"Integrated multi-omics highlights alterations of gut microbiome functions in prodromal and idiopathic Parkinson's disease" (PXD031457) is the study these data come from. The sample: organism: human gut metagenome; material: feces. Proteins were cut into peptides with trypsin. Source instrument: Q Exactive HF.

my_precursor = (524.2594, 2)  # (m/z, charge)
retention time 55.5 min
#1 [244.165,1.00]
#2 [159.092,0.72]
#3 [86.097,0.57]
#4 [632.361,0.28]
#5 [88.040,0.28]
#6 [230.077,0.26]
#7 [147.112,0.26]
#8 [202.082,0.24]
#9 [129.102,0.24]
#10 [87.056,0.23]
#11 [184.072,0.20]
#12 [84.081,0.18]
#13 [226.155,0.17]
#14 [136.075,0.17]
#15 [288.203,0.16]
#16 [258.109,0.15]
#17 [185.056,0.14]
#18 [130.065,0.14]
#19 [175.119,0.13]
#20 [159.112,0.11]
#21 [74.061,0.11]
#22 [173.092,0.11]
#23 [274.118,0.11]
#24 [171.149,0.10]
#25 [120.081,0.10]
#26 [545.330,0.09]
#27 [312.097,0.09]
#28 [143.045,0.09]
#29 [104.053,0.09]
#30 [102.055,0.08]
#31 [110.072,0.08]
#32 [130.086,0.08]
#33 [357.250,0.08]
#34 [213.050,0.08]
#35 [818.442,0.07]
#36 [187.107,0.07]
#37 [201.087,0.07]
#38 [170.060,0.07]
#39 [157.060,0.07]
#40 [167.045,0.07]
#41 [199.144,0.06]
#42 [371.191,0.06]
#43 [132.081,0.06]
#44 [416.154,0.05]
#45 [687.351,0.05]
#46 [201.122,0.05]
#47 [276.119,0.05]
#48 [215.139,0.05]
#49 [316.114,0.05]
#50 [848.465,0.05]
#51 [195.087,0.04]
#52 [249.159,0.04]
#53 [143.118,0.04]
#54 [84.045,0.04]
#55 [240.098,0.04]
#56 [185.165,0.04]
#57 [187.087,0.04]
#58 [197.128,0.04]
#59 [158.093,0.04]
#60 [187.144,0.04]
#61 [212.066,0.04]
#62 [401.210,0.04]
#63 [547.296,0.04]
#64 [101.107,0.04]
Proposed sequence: NDWSSTLPK
Probability: 99%
Elemental formula: C46H70N12O16 | Intensity explained: 66% | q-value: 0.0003 | Neutral mass: 1046.504 Da | Order not shown by the fragments: N1-D2, S5-T6
Peak labels: 244.165 = y2, 159.092 = Imm-W, 86.097 = Imm-L/I, 632.361 = y6, 88.040 = Imm-D, 230.077 = b2, 147.112 = y1, 202.082 = a2, 129.102 = y1-H2O, 87.056 = a1, 84.081 = Imm-K-NH3, 226.155 = y2-H2O, 258.109 = int SST-H2O, 74.061 = Imm-T, 274.118 = int WS, 545.330 = y5, 130.086 = y1-NH3, 357.250 = y3, 213.050 = b2-NH3, 818.442 = y7, 416.154 = b3, 276.119 = int SST, 215.139 = int TL, 197.128 = int TL-H2O, 187.144 = int TL-CO, 212.066 = b2-H2O, 401.210 = y7-NH3^2+, 101.107 = Imm-K